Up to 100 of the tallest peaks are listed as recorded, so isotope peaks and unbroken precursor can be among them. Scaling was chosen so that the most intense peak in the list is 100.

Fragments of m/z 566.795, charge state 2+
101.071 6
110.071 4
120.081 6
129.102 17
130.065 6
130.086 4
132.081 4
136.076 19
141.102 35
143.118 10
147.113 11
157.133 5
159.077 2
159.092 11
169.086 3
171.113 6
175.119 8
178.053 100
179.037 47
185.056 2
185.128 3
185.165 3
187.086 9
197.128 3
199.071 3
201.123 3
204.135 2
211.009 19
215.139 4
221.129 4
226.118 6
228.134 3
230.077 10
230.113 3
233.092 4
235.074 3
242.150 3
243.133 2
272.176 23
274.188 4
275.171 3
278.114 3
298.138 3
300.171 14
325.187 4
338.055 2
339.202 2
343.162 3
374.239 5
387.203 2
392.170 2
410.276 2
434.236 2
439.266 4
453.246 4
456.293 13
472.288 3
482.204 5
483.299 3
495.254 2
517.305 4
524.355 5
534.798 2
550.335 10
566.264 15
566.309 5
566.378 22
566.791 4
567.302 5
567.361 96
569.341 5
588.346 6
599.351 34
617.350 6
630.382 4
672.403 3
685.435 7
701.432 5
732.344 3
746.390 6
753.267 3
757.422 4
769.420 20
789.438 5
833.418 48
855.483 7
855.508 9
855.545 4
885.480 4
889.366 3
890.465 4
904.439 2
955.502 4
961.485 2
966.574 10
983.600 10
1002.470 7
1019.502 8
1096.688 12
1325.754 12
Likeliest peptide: LWSM(ox)PQVQK
Probability correct: 0.99
Modified residues: oxidation on M4 | Elemental formula: C51H81N13O14S | Calculated mass: 1131.5747 Da | Bonds covered: 7 of 8 | Measured neutral mass: 1131.575 Da
Annotation:
833.418  y7
599.351  y5
272.176  a2
769.420  y7-CH4SO
129.102  y1-H2O
300.171  b2
147.113  y1
159.092  W immonium
1019.502  y8
1002.470  y8-NH3
101.071  Q immonium
746.390  y6
374.239  y3
130.086  y1-NH3
325.187  PQV internal
566.791  p^2
955.502  y8-CH4SO
453.246  PQVQ internal
275.171  y2
534.798  p-CH4SO^2
387.203  b3

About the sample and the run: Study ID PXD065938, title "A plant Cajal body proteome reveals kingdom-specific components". Sampled organism(s): Nicotiana benthamiana. Recorded for this sample: material: leaf nuclear fractions and isolated Cajal bodies; extract: fluorescence-activated sorted nuclei and particles, crosslink reversed; method: label-free, Orbitrap Exploris 480, top20 HCD; pooled peak list. Protease used: trypsin. These are deconvoluted peaks, so an ion of higher charge, the precursor included, can appear at its 1+ m/z.